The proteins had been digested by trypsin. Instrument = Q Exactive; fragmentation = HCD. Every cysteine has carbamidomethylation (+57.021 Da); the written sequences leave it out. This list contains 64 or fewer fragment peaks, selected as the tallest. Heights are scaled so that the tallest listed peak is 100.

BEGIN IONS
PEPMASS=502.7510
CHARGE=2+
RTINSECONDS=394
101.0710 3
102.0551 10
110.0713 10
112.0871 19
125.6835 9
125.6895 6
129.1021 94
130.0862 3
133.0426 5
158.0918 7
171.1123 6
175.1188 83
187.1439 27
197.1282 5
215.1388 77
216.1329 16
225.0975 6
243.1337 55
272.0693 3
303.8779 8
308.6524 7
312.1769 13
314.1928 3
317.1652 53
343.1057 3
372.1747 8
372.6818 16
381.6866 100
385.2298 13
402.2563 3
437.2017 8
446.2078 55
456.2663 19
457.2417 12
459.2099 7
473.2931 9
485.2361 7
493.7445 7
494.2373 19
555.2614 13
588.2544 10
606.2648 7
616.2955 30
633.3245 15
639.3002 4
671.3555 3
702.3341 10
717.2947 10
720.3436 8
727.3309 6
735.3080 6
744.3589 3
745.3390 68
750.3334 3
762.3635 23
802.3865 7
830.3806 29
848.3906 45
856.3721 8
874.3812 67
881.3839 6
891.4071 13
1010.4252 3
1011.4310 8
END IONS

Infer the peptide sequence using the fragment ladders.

The precursor ion (m/z 502.7510, charge 2+) has a neutral mass of 1003.487 Da.

y-ion series, C-terminus onward, starting at 19.018 (water plus a proton):
y1 175.1188: +156.1010 = R
y3 402.2563: +227.1375 = possibly A + R, or L/I + N, or Q + V
y4 473.2931: +71.0368 = A
y5 633.3245: +160.0314 = C(+57.02)
y6 762.3635: +129.0390 = E
y7 891.4071: +129.0436 = E
Last y ion to whole peptide (MH+): 113.09 = L/I

Stepping through the b ions from the N-terminus, beginning from a proton (1.007):
b2 243.1337: +242.1264 = possibly E + L/I, or K + N
b3 372.1747: +129.0410 = E
b ion 830.3806: +458.2059 = an open gap
From the final b ion to the full peptide (MH+, water subtracted): 156.10 = R

What the steps support is LEECA{227.1375}R; they leave the rest open. L = Leu or Ile.

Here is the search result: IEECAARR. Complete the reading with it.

- AR: calculated 227.138, observed 227.1375
Its calculated mass is 1003.487 Da, and the precursor gives 1003.487.

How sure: 0.99
Fragment annotation: 381.6866 -> y6^2, 175.1188 -> y1, 215.1388 -> a2, 745.3390 -> y6-NH3, 874.3812 -> y7-NH3, 446.2078 -> y7^2, 243.1337 -> b2, 317.1652 -> y5^2, 616.2955 -> y5-NH3, 830.3806 -> b7, 762.3635 -> y6, 456.2663 -> y4-NH3, 112.0871 -> imm. R-NH3, 494.2373 -> prec-NH3^2, 372.6818 -> y6-H2O^2, 633.3245 -> y5, 385.2298 -> y3-NH3, 891.4071 -> y7, 102.0551 -> imm. E, 473.2931 -> y4, 372.1747 -> b3, 437.2017 -> y7-H2O^2, 493.7445 -> prec-H2O^2, 802.3865 -> a7, 459.2099 -> int(CAAR), 158.0918 -> y1-NH3, 308.6524 -> y5-NH3^2, 133.0426 -> imm. C(cam), 744.3589 -> y6-H2O, 314.1928 -> y2-NH3, 402.2563 -> y3